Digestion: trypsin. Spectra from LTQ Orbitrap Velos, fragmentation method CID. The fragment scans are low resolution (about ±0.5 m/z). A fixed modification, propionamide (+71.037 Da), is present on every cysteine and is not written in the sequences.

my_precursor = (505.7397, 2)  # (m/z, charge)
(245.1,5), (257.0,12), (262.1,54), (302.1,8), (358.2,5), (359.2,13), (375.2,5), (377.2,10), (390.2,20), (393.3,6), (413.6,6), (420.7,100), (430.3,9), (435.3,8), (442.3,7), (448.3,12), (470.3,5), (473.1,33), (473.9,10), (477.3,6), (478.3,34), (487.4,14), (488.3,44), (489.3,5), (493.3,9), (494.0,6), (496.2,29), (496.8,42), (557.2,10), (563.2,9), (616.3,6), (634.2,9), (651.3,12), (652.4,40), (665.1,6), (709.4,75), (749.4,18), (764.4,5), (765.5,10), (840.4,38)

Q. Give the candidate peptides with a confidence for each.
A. GIMGFGADSR
Confidence in the match: 99%

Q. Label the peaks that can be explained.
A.
262.1 y(2)
377.2 y(3)
448.3 y(4)
652.4 y(6)
709.4 y(7)
840.4 y(8)
420.7 y(8)²⁺
477.3 y(9)²⁺
302.1 b(3)
359.2 b(4)
563.2 b(6)
634.2 b(7)
749.4 b(8)
245.1 y(2)-NH3
430.3 y(4)-H2O
616.3 b(7)-H2O
488.3 b(5)-H2O or y(5)-NH3
496.8 p-H2O²⁺

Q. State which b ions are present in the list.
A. b3, b4, b6, b7 and b8.

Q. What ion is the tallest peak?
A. You are looking at y(8)²⁺ at m/z 420.7, which corresponds to the last 8 residues (MGFGADSR), charge 2+.